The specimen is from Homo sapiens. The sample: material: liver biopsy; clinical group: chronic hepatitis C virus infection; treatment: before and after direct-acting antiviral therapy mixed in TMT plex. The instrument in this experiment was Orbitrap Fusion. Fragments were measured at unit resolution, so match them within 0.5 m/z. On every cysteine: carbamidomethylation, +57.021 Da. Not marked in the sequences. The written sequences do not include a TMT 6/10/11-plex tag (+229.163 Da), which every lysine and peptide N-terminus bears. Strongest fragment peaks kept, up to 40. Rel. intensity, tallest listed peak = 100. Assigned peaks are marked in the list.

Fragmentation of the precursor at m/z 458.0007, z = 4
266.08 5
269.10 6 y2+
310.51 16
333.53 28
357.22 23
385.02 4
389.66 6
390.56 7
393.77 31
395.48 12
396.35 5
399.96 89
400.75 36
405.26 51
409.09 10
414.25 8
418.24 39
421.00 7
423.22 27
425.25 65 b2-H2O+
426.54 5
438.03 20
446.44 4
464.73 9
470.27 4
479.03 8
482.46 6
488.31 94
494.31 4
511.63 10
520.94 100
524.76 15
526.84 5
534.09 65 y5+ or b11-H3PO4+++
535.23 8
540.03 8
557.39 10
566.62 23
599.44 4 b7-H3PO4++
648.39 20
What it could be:
1) GRKES[Phospho]AQPPAHL [0.90]
PTMs: phosphorylation on S5
Molecular formula: C71[13C]8H132N21[15N]2O24P
Bonds covered: 1 of 11
Protein: Copper chaperone for superoxide dismutase (CCS, O14618)
Location: 263-274
Taxon: Homo sapiens
Precursor neutral mass: 1827.974 Da